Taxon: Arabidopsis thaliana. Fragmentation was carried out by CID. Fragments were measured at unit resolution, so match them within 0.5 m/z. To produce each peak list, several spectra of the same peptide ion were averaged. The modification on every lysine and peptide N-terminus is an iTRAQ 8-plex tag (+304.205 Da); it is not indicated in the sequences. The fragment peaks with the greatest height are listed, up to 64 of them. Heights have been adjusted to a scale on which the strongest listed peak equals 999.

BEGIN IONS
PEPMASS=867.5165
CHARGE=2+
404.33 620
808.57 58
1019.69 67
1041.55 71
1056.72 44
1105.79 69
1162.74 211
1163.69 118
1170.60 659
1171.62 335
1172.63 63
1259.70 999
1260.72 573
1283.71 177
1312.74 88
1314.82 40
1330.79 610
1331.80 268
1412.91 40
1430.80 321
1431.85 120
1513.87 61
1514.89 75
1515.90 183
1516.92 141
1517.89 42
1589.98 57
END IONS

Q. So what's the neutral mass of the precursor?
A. 1733.018 Da, found by subtracting 1.00728 from the m/z and multiplying the difference by 2.

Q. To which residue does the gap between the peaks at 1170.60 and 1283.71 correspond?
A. Spacing 113.11 -> leucine or isoleucine (L/I), residue mass 113.08.

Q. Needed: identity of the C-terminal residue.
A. That is lysine (K).

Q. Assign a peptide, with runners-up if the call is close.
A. VAPGSPLEDIK
Confidence in the match: confident, 99%

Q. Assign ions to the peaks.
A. y4 = 808.57 | y7 = 1105.79 | y8 = 1162.74 | y9 = 1259.70 | y10 = 1330.79 | b1 = 404.33 | b9 = 1170.60 | b10 = 1283.71 | y10-H2O = 1312.74 | y8 M+1 = 1163.69 | b9 M+1 = 1171.62 | y9 M+1 = 1260.72 | y10 M+1 = 1331.80

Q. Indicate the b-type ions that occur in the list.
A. b1, b9 and b10.

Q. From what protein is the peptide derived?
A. Geranylgeranyl diphosphate reductase, chloroplastic (CHLP, Q9CA67), residues 433 to 443.

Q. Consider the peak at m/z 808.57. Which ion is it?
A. Assignment for m/z 808.57: y4, i.e. the last 4 residues (EDIK), charge 1+.

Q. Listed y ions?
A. y4, y7, y8, y9 and y10.